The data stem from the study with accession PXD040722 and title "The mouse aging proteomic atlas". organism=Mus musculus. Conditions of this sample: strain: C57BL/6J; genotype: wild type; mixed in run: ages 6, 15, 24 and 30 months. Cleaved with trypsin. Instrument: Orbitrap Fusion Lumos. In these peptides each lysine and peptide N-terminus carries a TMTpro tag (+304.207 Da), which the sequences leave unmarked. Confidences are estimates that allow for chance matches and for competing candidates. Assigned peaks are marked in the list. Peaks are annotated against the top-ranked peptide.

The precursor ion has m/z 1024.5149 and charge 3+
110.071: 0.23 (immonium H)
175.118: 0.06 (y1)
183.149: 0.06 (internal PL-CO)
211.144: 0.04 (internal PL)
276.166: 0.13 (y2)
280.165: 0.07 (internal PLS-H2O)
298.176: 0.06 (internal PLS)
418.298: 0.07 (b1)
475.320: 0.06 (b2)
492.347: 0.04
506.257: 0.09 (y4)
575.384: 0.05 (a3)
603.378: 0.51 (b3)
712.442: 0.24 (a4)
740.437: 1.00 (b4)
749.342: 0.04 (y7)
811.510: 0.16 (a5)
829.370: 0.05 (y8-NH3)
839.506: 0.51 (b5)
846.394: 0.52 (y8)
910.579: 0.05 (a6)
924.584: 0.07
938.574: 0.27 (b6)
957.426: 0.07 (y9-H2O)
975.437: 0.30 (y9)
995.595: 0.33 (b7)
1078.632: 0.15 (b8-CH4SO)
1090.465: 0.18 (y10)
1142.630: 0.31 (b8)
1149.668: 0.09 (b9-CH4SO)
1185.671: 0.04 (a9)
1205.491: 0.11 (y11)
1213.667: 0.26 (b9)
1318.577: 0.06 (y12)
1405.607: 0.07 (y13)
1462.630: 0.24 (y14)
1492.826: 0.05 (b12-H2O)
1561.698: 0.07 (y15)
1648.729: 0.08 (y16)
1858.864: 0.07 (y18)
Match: LGQHVVGM(ox)APLSVGSLDDEPGGETETR
Posterior probability: 0.99
PTMs: oxidation on M8
Molecular formula: C123[13C]7H212N34[15N]2O47S
Calculated monoisotopic mass: 3070.5202 Da
Precursor mass error: +0.9 ppm
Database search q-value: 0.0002
Protein match: Elongation factor Ts, mitochondrial (Tsfm, Q9CZR8)
Position in protein: 255-281
Protein's organism: Mus musculus
Measured neutral mass: 3070.523 Da
Stretches of unproven order: P10-L11, G21-E23, T24-E25